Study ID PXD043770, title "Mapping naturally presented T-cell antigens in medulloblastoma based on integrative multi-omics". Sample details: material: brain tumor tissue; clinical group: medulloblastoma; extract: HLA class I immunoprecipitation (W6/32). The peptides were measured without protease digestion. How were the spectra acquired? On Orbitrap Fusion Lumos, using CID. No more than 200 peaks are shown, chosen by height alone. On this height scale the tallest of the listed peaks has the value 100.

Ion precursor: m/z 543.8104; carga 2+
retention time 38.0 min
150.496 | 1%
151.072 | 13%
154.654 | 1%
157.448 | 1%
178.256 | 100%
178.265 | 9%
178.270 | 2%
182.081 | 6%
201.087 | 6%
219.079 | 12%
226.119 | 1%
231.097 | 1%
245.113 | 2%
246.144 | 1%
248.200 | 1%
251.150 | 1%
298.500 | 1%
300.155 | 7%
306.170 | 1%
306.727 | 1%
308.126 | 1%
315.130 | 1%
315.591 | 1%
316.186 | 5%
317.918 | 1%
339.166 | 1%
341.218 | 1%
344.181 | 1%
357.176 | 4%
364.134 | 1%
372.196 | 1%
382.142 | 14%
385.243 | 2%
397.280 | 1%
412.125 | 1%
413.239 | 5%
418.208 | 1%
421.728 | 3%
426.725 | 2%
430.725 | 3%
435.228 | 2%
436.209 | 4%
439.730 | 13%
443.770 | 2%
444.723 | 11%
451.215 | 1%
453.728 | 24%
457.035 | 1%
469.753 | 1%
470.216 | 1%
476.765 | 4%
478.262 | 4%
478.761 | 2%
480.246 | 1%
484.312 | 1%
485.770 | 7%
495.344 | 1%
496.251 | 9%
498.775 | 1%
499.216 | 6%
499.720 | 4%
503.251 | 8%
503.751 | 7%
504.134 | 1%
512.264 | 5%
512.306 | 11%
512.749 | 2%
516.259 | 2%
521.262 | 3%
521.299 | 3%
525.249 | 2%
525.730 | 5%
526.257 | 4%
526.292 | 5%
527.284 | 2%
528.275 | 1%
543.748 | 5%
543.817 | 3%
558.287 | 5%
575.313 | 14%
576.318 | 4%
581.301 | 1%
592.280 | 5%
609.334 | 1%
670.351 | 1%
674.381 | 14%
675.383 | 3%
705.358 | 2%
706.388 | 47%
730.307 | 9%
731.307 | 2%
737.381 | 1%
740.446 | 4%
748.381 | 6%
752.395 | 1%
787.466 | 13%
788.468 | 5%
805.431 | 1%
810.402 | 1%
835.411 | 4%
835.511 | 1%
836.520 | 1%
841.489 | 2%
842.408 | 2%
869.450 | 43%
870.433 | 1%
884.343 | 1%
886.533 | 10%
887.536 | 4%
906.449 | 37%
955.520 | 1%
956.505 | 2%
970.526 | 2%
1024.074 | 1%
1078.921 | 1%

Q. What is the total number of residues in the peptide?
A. Peptide length = 10 residues.

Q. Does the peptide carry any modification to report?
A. None.

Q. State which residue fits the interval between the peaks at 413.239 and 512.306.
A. A residue mass of 99.068, that of valine (V), matches the observed gap of 99.067.

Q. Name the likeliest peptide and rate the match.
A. AEVLVKSNNL - almost certain, 99%

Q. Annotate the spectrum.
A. 201.087 (b2), 246.144 (y2), 300.155 (b3), 385.243 (a4), 413.239 (b4), 443.770 (y8²⁺), 469.753 (b9-NH3²⁺), 478.262 (b9²⁺), 478.761 (b9²⁺ M+1), 484.312 (a5), 512.306 (b5), 558.287 (y5-NH3), 575.313 (y5), 576.318 (y5 M+1), 674.381 (y6), 675.383 (y6 M+1), 787.466 (y7), 788.468 (y7 M+1), 886.533 (y8), 887.536 (y8 M+1), 955.520 (b9)
Probable second peptide in the scan: AM(+15.99)YPIRSAY/2 at m/z 544.27, with 182.081 (y1), 219.079 (b2), 382.142 (b3), 496.251 (y4), 592.280 (b5), 609.334 (y5), 706.388 (y6), 748.381 (b6), 835.411 (b7), 869.450 (y7), 906.449 (b8)